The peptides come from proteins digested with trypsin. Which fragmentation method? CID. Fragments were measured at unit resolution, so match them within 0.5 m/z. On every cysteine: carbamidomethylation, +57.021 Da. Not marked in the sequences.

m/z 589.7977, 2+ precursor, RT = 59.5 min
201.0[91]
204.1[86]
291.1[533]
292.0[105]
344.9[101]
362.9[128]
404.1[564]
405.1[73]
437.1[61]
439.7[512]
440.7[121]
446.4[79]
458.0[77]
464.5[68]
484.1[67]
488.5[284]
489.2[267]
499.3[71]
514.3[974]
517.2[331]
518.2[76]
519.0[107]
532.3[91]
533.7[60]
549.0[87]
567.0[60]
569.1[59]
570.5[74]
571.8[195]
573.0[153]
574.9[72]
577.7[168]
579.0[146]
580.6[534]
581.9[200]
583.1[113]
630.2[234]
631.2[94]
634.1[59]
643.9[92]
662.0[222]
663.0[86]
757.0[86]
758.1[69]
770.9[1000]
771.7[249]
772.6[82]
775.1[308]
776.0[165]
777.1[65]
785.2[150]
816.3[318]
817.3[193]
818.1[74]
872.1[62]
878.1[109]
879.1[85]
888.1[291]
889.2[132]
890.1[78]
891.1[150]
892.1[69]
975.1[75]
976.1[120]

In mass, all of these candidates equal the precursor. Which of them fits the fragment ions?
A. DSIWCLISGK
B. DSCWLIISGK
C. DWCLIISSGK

B fits best. Per candidate, the matched b and y ions number 11 for A, 15 for B and 7 for C.

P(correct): 99%
Ion assignments: y4 = 404.1 | prec-H2O++ = 580.6 | y3 = 291.1 | y5 = 517.2 | y7 = 816.3 | b6 = 775.1 | b7 = 888.1 | y8++ = 488.5 | y6 = 630.2 | b5 = 662.0 | y7 M+1 = 817.3 | b6 M+1 = 776.0 | b7 M+1 = 889.2 | b3 = 362.9 | b3-H2O = 344.9 | y6 M+1 = 631.2 | y9++ = 532.3 | b4 = 549.0 | b5 M+1 = 663.0 | y2 = 204.1 | y5 M+1 = 518.2 | b8 = 975.1 | y4 M+1 = 405.1 | y5-H2O = 499.3 | a5 = 634.1